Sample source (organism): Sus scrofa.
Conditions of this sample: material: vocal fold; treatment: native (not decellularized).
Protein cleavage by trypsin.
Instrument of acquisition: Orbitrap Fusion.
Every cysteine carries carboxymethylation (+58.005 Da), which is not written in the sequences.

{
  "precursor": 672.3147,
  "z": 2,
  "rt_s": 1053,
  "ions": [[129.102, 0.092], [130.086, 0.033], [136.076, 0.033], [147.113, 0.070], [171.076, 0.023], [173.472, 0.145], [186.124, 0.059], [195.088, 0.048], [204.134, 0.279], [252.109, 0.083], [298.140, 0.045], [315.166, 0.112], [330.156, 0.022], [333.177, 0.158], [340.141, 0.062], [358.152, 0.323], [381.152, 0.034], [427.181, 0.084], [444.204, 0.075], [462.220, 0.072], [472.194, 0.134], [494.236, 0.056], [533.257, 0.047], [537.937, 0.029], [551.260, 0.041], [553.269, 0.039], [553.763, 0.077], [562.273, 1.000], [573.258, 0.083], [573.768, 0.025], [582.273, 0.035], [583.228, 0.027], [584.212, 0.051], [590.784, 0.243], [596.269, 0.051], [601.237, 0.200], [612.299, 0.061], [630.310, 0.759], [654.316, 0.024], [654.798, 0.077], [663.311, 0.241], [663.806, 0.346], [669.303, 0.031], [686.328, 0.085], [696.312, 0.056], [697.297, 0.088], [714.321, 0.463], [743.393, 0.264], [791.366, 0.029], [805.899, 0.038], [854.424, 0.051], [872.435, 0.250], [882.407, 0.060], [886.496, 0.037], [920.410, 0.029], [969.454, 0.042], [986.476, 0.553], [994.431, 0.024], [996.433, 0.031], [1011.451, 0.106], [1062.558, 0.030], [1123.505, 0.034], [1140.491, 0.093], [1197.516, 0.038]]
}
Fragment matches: 129.10 y(1)-H2O, 130.09 y(1)-NH3, 136.08 immonium Y, 147.11 y(1), 186.12 y(2)-H2O, 195.09 int. GH, 204.13 y(2), 252.11 int. HN, 298.14 int. PAE, 315.17 y(3)-H2O, 330.16 a(3), 333.18 y(3), 340.14 b(3)-H2O, 358.15 b(3), 381.15 int. HNE, 427.18 int. PAEE, 462.22 y(4), 472.19 b(4), 494.24 int. HNEL, 533.26 y(5), 553.27 y(10)-H2O(2+), 553.76 y(10)-NH3(2+), 562.27 y(10)(2+), 582.27 y(11)-NH3(2+), 583.23 b(5)-H2O, 584.21 b(5)-NH3, 590.78 y(11)(2+), 601.24 b(5), 612.30 y(6)-H2O, 630.31 y(6), 663.31 parent-H2O(2+), 663.81 parent-NH3(2+), 686.33 a(6), 696.31 b(6)-H2O, 697.30 b(6)-NH3, 714.32 b(6), 743.39 y(7), 854.42 y(8)-H2O, 872.44 y(8), 882.41 b(8), 969.45 y(9)-NH3, 986.48 y(9), 994.43 b(9)-NH3, 1011.45 b(9), 1140.49 b(10), 1197.52 b(11)
Potential peptides:
1. YGHNELPAEEGK, almost certain, 99%
Modifications: none
Mass error: -0.4 ppm
Matched intensity: 90%
Backbone bonds with an ion: 11 of 11
Precursor neutral mass: 1342.615 Da